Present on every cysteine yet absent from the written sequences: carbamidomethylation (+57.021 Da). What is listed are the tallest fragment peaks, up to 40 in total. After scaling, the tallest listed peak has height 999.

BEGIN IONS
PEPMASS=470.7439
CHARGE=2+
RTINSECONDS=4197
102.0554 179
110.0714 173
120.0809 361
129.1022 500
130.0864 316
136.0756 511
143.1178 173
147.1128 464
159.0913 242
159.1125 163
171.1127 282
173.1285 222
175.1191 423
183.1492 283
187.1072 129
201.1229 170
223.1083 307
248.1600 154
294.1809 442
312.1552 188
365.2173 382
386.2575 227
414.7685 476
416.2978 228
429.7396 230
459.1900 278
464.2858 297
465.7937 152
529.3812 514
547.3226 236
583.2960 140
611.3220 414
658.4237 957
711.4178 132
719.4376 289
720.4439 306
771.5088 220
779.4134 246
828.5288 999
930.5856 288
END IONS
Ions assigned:
102.06: a1+
120.08: F immonium
129.10: y1-H2O+
130.09: y1-NH3+
147.11: y1+
294.18: y2+
312.16: b3-H2O+
365.22: y3+
459.19: b4-H2O+
464.29: y4+
547.32: y5-CH4SO+
611.32: y5+
Rank 1: ESIM(ox)VAFK
Match confidence: confident, 99%
Modified residues: oxidation on M4
Calculated monoisotopic mass: 939.4736 Da
Precursor mass error: -0.3 ppm
Intensity explained: 32%
Bond coverage: 5 of 7
Observed mass: 939.473 Da
Order taken from the database: E1-I3

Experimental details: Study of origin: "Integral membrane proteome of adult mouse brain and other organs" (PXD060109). The biological source of the sample is Mus musculus. Recorded for this sample: genotype: wild type; material: forebrain; extract: integral membrane fraction (carbonate-extracted); time: adult. The protein sample was treated with trypsin for digestion.